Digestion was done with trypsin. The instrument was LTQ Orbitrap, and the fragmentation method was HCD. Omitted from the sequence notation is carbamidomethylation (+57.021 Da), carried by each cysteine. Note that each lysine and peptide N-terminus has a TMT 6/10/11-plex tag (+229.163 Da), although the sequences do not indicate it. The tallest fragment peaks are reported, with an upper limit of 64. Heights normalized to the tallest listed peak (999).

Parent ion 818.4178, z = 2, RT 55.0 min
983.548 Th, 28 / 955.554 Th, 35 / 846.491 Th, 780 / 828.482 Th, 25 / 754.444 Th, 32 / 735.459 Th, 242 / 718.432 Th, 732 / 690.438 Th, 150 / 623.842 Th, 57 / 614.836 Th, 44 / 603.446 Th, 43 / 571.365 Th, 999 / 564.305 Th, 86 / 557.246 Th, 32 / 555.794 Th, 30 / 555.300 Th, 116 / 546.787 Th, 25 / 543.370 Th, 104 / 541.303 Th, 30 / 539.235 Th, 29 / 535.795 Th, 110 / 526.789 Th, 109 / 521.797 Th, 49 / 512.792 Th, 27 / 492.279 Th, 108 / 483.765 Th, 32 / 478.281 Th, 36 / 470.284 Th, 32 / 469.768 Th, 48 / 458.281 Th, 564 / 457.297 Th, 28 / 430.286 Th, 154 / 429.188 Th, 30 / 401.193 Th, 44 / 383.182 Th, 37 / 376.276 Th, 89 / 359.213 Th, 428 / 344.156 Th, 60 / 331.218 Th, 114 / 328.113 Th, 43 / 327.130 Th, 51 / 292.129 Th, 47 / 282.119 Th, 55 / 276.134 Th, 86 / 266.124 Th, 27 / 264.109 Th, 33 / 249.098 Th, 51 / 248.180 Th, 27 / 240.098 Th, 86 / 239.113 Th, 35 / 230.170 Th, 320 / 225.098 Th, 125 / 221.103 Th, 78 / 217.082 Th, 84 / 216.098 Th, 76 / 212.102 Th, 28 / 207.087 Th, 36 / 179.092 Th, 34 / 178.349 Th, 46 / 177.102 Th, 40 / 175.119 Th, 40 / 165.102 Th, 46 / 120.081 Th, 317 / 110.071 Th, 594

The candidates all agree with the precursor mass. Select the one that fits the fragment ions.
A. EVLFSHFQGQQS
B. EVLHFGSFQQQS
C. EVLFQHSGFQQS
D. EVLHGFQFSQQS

Option C. Matches among the b and y ions: 4 for A, 3 for B, 9 for C and 3 for D.

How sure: very high
Peak annotations: immonium H 110.071, immonium F 120.081, int. HS-H2O 207.087, y2-H2O 216.098, y2-NH3 217.082, int. HS 225.098, tag ion 230.170, int. HSG-H2O 264.109, int. QH 266.124, int. FQ 276.134, int. HSG 282.119, int. SGF 292.129, a1 331.218, y3-H2O 344.156, b1 359.213, int. HSGF 429.188, a2 430.286, b2 458.281, b6-NH3++ 483.765, b6++ 492.279, b7-H2O++ 526.789, b7++ 535.795, a3 543.370, b8-H2O++ 555.300, b8-NH3++ 555.794, b8++ 564.305, b3 571.365, a4 690.438, b4 718.432, b5-H2O 828.482, b5 846.491, a6 955.554, b6 983.548